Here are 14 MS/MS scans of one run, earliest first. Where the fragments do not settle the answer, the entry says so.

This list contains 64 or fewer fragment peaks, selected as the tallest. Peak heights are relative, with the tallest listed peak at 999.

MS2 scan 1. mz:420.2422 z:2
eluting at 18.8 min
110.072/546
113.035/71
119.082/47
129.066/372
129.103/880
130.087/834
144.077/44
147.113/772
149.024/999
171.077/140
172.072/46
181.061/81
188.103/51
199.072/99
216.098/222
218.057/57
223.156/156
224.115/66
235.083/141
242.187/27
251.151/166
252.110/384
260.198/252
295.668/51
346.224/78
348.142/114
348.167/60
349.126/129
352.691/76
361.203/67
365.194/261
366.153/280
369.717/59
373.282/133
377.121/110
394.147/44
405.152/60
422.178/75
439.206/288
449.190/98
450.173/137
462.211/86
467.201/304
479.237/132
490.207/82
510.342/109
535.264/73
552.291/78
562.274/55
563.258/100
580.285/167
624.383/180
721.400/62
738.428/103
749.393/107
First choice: TNNHILK (confidence 99%)
Explained intensity: 69%; Neutral mass: 838.470 Da
Peak identities:
- 147.113: y1 +K
- 260.198: y2 +L
- 373.282: y3 +I
- 510.342: y4 +H
- 624.383: y5 +N
- 738.428: y6 +N
- 369.717: y6(2+)
- 216.098: b2 +TN
- 467.201: b4 +NH
- 580.285: b5 +I
- 129.103: y1-18
- 130.087: y1-17
- 242.187: y2-18
- 721.400: y6-17
- 361.203: y6-17(2+)
- 199.072: b2-17
- 449.190: b4-18
- 450.173: b4-17
- 562.274: b5-18
- 563.258: b5-17
- 188.103: a2
- 439.206: a4
- 552.291: a5
- 223.156: int. HI-28
- 224.115: int. NH-28
- 251.151: int. HI
- 252.110: int. NH
- 365.194: int. NHI
- 366.153: int. NNH
- 479.237: int. NNHI
- 110.072: imm H

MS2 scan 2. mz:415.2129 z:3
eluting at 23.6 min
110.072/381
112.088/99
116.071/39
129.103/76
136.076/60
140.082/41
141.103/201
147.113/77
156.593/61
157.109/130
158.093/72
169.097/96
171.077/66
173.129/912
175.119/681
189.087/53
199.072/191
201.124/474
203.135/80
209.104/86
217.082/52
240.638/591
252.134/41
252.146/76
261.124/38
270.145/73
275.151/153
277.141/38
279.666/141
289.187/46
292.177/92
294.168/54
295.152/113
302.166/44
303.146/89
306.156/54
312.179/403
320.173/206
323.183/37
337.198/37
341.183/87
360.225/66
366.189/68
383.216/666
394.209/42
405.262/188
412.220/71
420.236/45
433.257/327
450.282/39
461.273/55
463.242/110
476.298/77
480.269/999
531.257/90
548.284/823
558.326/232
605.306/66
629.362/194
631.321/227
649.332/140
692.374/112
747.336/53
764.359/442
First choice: RYIDTDPAHR (confidence 99%)
Explained intensity: 69%; Neutral mass: 1242.617 Da
Peak identities:
- 175.119: y1 +R
- 312.179: y2 +H
- 156.593: y2(2+)
- 383.216: y3 +A
- 480.269: y4 +P
- 240.638: y4(2+)
- 320.173: b2 +RY
- 433.257: b3 +I
- 548.284: b4 +D
- 649.332: b5 +T
- 764.359: b6 +D
- 157.109: y1-18
- 158.093: y1-17
- 294.168: y2-18
- 295.152: y2-17
- 366.189: y3-17
- 463.242: y4-17
- 303.146: b2-17
- 531.257: b4-17
- 631.321: b5-18
- 747.336: b6-17
- 292.177: a2
- 405.262: a3
- 141.103: int. PA-28
- 169.097: int. PA
- 189.087: int. DT-28
- 199.072: int. DT-18
- 209.104: int. AH
- 217.082: int. DT
- 306.156: int. PAH
- 110.072: imm H
- 112.088: imm R-17
- 136.076: imm Y

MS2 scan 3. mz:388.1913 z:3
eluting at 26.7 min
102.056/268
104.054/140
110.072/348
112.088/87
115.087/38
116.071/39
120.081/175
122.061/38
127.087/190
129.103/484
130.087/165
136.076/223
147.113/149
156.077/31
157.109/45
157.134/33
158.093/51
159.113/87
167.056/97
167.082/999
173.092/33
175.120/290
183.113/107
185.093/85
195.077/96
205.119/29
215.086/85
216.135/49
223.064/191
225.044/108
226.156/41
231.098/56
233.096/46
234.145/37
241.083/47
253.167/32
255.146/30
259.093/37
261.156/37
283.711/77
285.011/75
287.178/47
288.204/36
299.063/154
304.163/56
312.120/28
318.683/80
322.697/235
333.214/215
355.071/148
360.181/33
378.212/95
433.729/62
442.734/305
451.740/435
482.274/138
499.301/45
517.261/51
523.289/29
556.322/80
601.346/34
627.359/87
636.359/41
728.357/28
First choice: EMEEALRER (confidence 99%)
Explained intensity: 30%; Neutral mass: 1161.552 Da
Peak identities:
- 175.120: y1 +R
- 304.163: y2 +E
- 287.178: y4(2+) +LR
- 322.697: y5(2+) +A
- 451.740: y7(2+) +EE
- 517.261: y8(2+) +M
- 157.109: y1-18
- 158.093: y1-17
- 556.322: y4-17
- 627.359: y5-17
- 378.212: y6-18(2+)
- 442.734: y7-18(2+)
- 102.056: a1
- 233.096: a2
- 104.054: imm M
- 112.088: imm R-17

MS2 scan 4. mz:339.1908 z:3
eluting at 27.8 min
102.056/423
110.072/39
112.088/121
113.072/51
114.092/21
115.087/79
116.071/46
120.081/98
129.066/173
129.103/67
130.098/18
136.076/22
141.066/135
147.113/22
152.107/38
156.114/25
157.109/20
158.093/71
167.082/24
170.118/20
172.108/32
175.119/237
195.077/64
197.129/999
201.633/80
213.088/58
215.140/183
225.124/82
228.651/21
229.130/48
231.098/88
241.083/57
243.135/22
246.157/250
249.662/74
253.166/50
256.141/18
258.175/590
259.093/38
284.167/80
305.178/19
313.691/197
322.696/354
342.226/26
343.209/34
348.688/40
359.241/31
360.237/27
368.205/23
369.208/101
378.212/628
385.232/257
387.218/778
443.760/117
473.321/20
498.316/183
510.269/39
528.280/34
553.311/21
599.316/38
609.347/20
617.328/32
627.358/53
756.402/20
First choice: ELEELRAR (confidence 99%)
Explained intensity: 65%; Neutral mass: 1014.551 Da
Peak identities:
- 175.119: y1 +R
- 246.157: y2 +A
- 201.633: y3(2+) +R
- 258.175: y4(2+) +L
- 322.696: y5(2+) +E
- 387.218: y6(2+) +E
- 443.760: y7(2+) +L
- 243.135: b2 +EL
- 157.109: y1-18
- 158.093: y1-17
- 229.130: y2-17
- 385.232: y3-17
- 498.316: y4-17
- 249.662: y4-17(2+)
- 627.358: y5-17
- 313.691: y5-18(2+)
- 756.402: y6-17
- 378.212: y6-18(2+)
- 225.124: b2-18
- 102.056: a1
- 215.140: a2
- 231.098: int. EE-28
- 241.083: int. EE-18
- 259.093: int. EE
- 528.280: int. EELR
- 112.088: imm R-17

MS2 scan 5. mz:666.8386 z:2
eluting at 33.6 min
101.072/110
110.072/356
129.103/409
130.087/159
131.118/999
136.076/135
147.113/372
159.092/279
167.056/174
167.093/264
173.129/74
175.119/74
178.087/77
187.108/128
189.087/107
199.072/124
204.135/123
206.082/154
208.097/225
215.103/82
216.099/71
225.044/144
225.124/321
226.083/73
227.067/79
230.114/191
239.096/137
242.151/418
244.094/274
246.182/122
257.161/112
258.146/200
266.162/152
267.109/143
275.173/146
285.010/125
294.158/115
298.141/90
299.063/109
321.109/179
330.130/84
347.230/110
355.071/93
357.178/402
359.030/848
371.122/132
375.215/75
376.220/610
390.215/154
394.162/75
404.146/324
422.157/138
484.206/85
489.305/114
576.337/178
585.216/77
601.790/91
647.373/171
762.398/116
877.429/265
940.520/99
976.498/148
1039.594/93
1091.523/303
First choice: LQDVDDASITQK (confidence 99%)
Explained intensity: 37%; Neutral mass: 1331.663 Da
Peak identities:
- 147.113: y1 +K
- 275.173: y2 +Q
- 376.220: y3 +T
- 489.305: y4 +I
- 576.337: y5 +S
- 647.373: y6 +A
- 762.398: y7 +D
- 877.429: y8 +D
- 976.498: y9 +V
- 1091.523: y10 +D
- 242.151: b2 +LQ
- 357.178: b3 +D
- 129.103: y1-18
- 130.087: y1-17
- 257.161: y2-18
- 258.146: y2-17
- 225.124: b2-17
- 330.130: int. DVD
- 101.072: imm Q

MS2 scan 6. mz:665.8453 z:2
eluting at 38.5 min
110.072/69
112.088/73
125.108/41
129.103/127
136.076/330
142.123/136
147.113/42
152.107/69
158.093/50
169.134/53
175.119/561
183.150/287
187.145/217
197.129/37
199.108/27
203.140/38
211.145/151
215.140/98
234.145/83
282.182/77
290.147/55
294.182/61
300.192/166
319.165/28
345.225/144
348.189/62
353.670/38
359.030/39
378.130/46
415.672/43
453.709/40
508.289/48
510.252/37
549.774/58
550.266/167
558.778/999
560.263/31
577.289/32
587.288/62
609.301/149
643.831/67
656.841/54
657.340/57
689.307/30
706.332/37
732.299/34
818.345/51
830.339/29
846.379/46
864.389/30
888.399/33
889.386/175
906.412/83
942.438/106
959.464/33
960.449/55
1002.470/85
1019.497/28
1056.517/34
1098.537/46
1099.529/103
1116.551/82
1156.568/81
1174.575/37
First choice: LTPLAEEMRDR (confidence 99%)
Explained intensity: 67%; Neutral mass: 1329.676 Da
Peak identities:
- 175.119: y1 +R
- 290.147: y2 +D
- 577.289: y4 +MR
- 706.332: y5 +E
- 353.670: y5(2+)
- 906.412: y7 +AE
- 453.709: y7(2+)
- 1019.497: y8 +L
- 510.252: y8(2+)
- 1116.551: y9 +P
- 558.778: y9(2+)
- 609.301: y10(2+) +T
- 215.140: b2 +LT
- 1156.568: b10
- 158.093: y1-17
- 560.263: y4-17
- 689.307: y5-17
- 818.345: y6-17
- 888.399: y7-18
- 889.386: y7-17
- 1002.470: y8-17
- 1098.537: y9-18
- 1099.529: y9-17
- 549.774: y9-18(2+)
- 550.266: y9-17(2+)
- 197.129: b2-18
- 294.182: b3-18
- 187.145: a2
- 656.841: precursor-18(2+)
- 183.150: int. PL-28
- 199.108: int. TP
- 211.145: int. PL
- 282.182: int. PLA
- 112.088: imm R-17
- 657.340: precursor-18(2+) M+1

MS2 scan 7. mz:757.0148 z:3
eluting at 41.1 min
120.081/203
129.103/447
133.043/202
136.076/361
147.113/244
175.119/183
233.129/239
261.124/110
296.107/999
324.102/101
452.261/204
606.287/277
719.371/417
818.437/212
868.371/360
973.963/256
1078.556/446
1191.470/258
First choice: C(+57.02)YPRNPC(+57.02)QDPYVLTSENR (confidence 90%)
Explained intensity: 69%; Neutral mass: 2268.023 Da
Peak identities:
- 175.119: y1 +R
- 606.287: y5
- 719.371: y6 +L
- 818.437: y7 +V
- 1078.556: y9 +PY
- 324.102: b2 +C(+57.02)Y
- 1191.470: b9
- 133.043: a1
- 296.107: a2
- 233.129: int. YP-28
- 261.124: int. YP
- 136.076: imm Y

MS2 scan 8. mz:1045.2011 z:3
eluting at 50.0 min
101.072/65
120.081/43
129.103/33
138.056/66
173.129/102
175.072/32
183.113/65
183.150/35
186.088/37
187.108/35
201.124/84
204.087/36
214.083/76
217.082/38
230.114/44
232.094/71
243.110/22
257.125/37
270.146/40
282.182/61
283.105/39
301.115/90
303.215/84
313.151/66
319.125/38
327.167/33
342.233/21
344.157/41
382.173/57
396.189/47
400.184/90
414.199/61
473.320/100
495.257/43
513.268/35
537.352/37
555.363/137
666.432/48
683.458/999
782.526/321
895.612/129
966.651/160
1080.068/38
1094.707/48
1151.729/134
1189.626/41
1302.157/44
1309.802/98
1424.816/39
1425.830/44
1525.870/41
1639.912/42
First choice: LSSGSVSETQNFEQNTDGTGQAIVPIAVRK (confidence 90%)
Explained intensity: 82%; Neutral mass: 3132.581 Da
Peak identities:
- 303.215: y2 +RK
- 473.320: y4 +AV
- 683.458: y6 +PI
- 342.233: y6(2+)
- 782.526: y7 +V
- 895.612: y8 +I
- 966.651: y9 +A
- 1094.707: y10 +Q
- 1151.729: y11 +G
- 1309.802: y13 +GT
- 1424.816: y14 +D
- 1525.870: y15 +T
- 1639.912: y16 +N
- 1302.157: y24(2+)
- 201.124: b2 +LS
- 129.103: y1-18
- 666.432: y6-17
- 183.113: b2-18
- 270.146: b3-18
- 327.167: b4-18
- 414.199: b5-18
- 513.268: b6-18
- 173.129: a2
- 175.072: int. SS
- 186.088: int. GQ
- 187.108: int. SV
- 214.083: int. SSG-18
- 217.082: int. SE
- 230.114: int. TQ
- 232.094: int. SSG
- 243.110: int. QN
- 257.125: int. GQA
- 282.182: int. PIA
- 319.125: int. SSGS
- 344.157: int. TQN
- 537.352: int. PIAVR
- 101.072: imm Q
- 120.081: imm F
- 1425.830: y14 M+1

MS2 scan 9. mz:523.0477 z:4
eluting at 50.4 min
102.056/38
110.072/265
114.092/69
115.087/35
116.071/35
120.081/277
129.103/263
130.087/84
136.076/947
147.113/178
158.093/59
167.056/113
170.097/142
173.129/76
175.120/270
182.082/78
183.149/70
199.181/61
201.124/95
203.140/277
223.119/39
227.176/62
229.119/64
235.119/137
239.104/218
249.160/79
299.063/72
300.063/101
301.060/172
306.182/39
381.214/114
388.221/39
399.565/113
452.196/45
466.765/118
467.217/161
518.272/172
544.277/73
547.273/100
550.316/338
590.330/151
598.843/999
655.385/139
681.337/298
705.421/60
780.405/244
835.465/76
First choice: HPPSVYVLPPTREQLSLR (confidence 90%)
Explained intensity: 59%; Neutral mass: 2088.162 Da
Peak identities:
- 175.120: y1 +R
- 550.316: y9(2+)
- 598.843: y10(2+) +P
- 399.565: y10(3+)
- 655.385: y11(2+) +L
- 235.119: b2 +HP
- 518.272: b5 +PSV
- 681.337: b6 +Y
- 780.405: b7 +V
- 158.093: y1-17
- 590.330: y10-17(2+)
- 173.129: int. LS-28
- 201.124: int. LS
- 381.214: int. PPSV
- 544.277: int. PPSVY
- 102.056: imm E
- 110.072: imm H
- 136.076: imm Y

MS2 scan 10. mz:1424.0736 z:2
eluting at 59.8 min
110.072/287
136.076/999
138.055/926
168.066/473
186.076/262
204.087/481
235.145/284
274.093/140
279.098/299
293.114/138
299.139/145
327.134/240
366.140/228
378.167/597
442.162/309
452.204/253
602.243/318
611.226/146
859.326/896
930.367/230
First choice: VYDYYETDEAAFAEYSAPC(+57.02)HTDTE (confidence 60%)
Neutral mass: 2846.133 Da
Peak identities:
- 602.243: y5
- 859.326: y7 +PC(+57.02)
- 930.367: y8 +A
- 378.167: b3 +VYD
- 235.145: a2
- 279.098: int. YD
- 293.114: int. YE
- 299.139: int. YY-28
- 327.134: int. YY
- 442.162: int. YDY
- 611.226: int. PC(+57.02)HTD
- 110.072: imm H
- 136.076: imm Y

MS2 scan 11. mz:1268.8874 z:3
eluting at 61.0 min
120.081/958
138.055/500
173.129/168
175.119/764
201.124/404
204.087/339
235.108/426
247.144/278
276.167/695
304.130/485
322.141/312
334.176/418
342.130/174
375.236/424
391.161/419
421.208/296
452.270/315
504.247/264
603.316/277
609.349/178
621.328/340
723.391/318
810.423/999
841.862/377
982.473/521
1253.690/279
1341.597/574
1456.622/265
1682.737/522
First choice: LSSSFVITQNMFC(+57.02)AGYDSNPEDAC(+57.02)QGDSGGPHVTR (confidence 90%)
Explained intensity: 85%; Neutral mass: 3803.640 Da
Peak identities:
- 175.119: y1 +R
- 276.167: y2 +T
- 375.236: y3 +V
- 609.349: y5 +PH
- 723.391: y7 +GG
- 810.423: y8 +S
- 982.473: y10 +GD
- 1341.597: y13 +AC(+57.02)Q
- 1456.622: y14 +D
- 1682.737: y16 +PE
- 841.862: y16(2+)
- 201.124: b2 +LS
- 621.328: b6
- 504.247: b5-18
- 603.316: b6-18
- 173.129: a2
- 235.108: int. SF
- 247.144: int. FV
- 304.130: int. SSF-18
- 322.141: int. SSF
- 334.176: int. SFV
- 342.130: int. PED
- 421.208: int. SSFV
- 120.081: imm F

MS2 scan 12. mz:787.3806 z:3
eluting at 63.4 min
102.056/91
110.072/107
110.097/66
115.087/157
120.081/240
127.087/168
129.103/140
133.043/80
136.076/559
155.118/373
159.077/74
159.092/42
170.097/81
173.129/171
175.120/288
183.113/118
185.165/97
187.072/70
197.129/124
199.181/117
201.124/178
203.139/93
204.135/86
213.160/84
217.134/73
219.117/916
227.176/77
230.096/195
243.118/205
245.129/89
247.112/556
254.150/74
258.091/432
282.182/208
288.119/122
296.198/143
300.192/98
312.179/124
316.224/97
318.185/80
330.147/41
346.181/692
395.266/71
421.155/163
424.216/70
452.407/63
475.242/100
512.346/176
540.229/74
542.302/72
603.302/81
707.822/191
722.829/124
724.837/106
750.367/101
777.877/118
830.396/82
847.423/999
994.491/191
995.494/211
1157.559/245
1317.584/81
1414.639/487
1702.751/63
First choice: M(+15.99)VVLTVTGEPC(+57.02)YFPFQYHR (confidence 99%)
Explained intensity: 75%; Neutral mass: 2359.120 Da
Peak identities:
- 175.120: y1 +R
- 312.179: y2 +H
- 475.242: y3 +Y
- 603.302: y4 +Q
- 750.367: y5 +F
- 847.423: y6 +P
- 424.216: y6(2+)
- 994.491: y7 +F
- 1157.559: y8 +Y
- 1317.584: y9 +C(+57.02)
- 1414.639: y10 +P
- 707.822: y10(2+)
- 247.112: b2 +M(+15.99)V
- 346.181: b3 +V
- 830.396: y6-17
- 183.113: b2-64
- 282.182: b3-64
- 395.266: b4-64
- 542.302: b5-18
- 219.117: a2
- 318.185: a3
- 159.077: int. TG
- 173.129: int. TV-28
- 185.165: int. VL-28
- 187.072: int. GE
- 201.124: int. TV
- 213.160: int. VL
- 217.134: int. FP-28
- 230.096: int. PC(+57.02)-28
- 245.129: int. FP
- 258.091: int. PC(+57.02)
- 288.119: int. TGE
- 421.155: int. PC(+57.02)Y
- 102.056: imm E
- 110.072: imm H
- 120.081: imm F
- 133.043: imm C(cam)
- 136.076: imm Y
- 995.494: y7 M+1

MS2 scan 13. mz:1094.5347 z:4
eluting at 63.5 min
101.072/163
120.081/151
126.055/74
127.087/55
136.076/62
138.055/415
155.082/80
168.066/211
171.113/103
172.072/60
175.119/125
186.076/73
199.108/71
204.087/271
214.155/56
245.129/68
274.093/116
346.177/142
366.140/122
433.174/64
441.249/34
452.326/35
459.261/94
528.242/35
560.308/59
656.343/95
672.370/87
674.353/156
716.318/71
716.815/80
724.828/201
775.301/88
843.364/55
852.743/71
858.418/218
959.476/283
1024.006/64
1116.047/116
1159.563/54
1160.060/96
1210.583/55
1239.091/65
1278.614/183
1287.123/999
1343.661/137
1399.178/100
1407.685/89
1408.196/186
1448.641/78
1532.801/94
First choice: TPFITNPGYDNGNGIQLPGTSGQQPSVGQQMIFEEHGFRR (confidence 90%)
Explained intensity: 66%; Neutral mass: 4374.110 Da
Peak identities:
- 175.119: y1 +R
- 672.370: y5
- 959.476: y16(2+)
- 1116.047: y19(2+) +GQQ
- 1159.563: y20(2+) +S
- 1287.123: y23(2+) +PGT
- 858.418: y23(3+)
- 1343.661: y24(2+) +L
- 1407.685: y25(2+) +Q
- 199.108: b2 +TP
- 346.177: b3 +F
- 459.261: b4 +I
- 560.308: b5 +T
- 674.353: b6 +N
- 1448.641: b14
- 1278.614: y23-17(2+)
- 1399.178: y25-17(2+)
- 441.249: b4-18
- 656.343: b6-18
- 171.113: a2
- 127.087: int. PG-28
- 155.082: int. PG
- 172.072: int. NG
- 245.129: int. PF
- 433.174: int. PGYD
- 528.242: int. PGTSGQ
- 101.072: imm Q
- 120.081: imm F
- 136.076: imm Y
- 1160.060: y20(2+) M+1
- 1408.196: y25(2+) M+1

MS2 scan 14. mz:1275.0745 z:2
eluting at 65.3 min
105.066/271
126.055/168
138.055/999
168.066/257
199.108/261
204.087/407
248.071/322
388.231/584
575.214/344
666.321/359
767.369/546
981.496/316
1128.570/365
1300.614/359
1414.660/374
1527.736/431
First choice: SC(+57.02)PTC(+57.02)TDSLLNGDFTITYDVNR (confidence 90%)
Explained intensity: 67%; Neutral mass: 2548.134 Da
Peak identities:
- 388.231: y3 +VNR
- 666.321: y5 +YD
- 767.369: y6 +T
- 981.496: y8 +TI
- 1128.570: y9 +F
- 1300.614: y11 +GD
- 1414.660: y12 +N
- 1527.736: y13 +L
- 248.071: b2 +SC(+57.02)
- 199.108: int. PT
- 575.214: int. PTC(+57.02)TD

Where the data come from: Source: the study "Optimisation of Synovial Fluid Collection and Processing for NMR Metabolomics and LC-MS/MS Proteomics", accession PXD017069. Taxon: Equus caballus. Hyaluronidase treatment, centrifugation and filtration; optional ProteoMiner enrichment; RapiGest, DTT/iodoacetamide, optional Lys-C then trypsin digestion; nanoLC C18 (30-90 min gradient) on Q Exactive HF, positive-mode data-dependent top-10 HCD. Sample details: material: synovial fluid; digestion: Lys-C then trypsin. The digestion used trypsin.